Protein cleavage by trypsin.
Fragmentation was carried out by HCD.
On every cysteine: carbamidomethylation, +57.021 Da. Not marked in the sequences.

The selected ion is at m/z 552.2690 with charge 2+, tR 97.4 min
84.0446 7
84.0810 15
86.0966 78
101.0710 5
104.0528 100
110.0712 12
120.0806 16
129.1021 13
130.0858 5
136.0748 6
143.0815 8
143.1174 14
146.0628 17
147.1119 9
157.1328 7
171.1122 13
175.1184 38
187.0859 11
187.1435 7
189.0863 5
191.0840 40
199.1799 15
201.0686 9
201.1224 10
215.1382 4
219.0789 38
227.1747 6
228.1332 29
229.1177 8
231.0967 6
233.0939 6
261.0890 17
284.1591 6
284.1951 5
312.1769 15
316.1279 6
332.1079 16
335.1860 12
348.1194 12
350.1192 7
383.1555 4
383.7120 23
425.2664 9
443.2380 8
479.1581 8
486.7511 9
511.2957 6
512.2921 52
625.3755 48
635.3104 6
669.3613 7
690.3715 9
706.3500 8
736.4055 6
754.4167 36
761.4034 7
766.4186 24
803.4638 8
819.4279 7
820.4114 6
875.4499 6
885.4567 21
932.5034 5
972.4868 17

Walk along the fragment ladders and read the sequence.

The uncharged mass of the precursor at m/z 552.2690 (2+) is 1102.523 Da.

y series from the C-terminal end, starting value H2O + H+ (19.018):
y1 175.1184: +156.1006 = R
y2 312.1769: +137.0585 = H
y4 512.2921: +200.1152 = a gap that fits L/I + S, or T + V (order open)
y5 625.3755: +113.0834 = L/I
y6 754.4167: +129.0412 = E
y7 885.4567: +131.0400 = M
y8 972.4868: +87.0301 = S
From: last y ion; to: whole peptide (MH+); difference: 131.04 = M

Start at 1.007 (a proton) and follow the b series from the N-terminus:
b2 219.0789: +218.0716 = a gap that fits A + M(+15.99), or M + S (order open)
b3 350.1192: +131.0403 = M
b4 479.1581: +129.0389 = E

From these steps alone: MSMEL<200.1152>HR. L is written for L/I.

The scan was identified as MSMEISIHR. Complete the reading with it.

- SI: calculated 200.116, observed 200.1152
Calculated mass 1102.526 Da; observed 1102.523 Da.

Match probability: 99%
Labelled peaks: imm(E-H2O) 84.04 | imm(L/I) 86.10 | imm(M) 104.05 | imm(H) 110.07 | y1 175.12 | a2 191.08 | b2-H2O 201.07 | int(IS) 201.12 | b2 219.08 | int(ME-CO) 233.09 | int(ME) 261.09 | y2 312.18 | b3-H2O 332.11 | int(SME) 348.12 | b3 350.12 | b4 479.16 | y8^2 486.75 | y4 512.29 | y5 625.38 | y6-H2O 736.41 | y6 754.42 | y7 885.46 | y8 972.49